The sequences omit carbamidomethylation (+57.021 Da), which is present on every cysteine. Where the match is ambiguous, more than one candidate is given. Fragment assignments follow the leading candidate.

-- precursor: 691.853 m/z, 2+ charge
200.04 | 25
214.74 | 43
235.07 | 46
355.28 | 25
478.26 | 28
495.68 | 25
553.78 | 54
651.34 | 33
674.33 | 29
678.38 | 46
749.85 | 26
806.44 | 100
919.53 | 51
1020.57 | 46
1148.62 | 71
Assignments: 478.26 [y4]; 678.38 [y5]; 806.44 [y6]; 919.53 [y7]; 1020.57 [y8]; 1148.62 [y9]; 235.07 [b2]
Top candidate: SM[+15.9949]QTIQK[+72.0211]TTTR (fairly high, 90%)
Modified residues: oxidation on M2 and lactylation on K7; Molecular formula: C55H99N17O22S; Calculated mass: 1381.6871 Da; Cleavages seen: 6 of 10; From protein: Keratin, type I cytoskeletal 18 (KRT18, P05783); Location: 401-411; Measured neutral mass: 1381.691 Da; Peptide ends: one end was not made by the enzyme; Stretches of unproven order: S1-M2, T8-R11

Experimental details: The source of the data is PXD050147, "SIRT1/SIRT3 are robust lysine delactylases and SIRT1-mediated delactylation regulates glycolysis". The specimen is from Homo sapiens. The sample: strain: HepG2; material: cells; health: hepatoblastoma; genotype: SIRT1 knockout; extract: lysine lactylation peptide enrichment (pan anti-Kla). Proteins were subjected to digestion with trypsin. The measurements used Q Exactive HF as the mass spectrometer and HCD for fragmentation.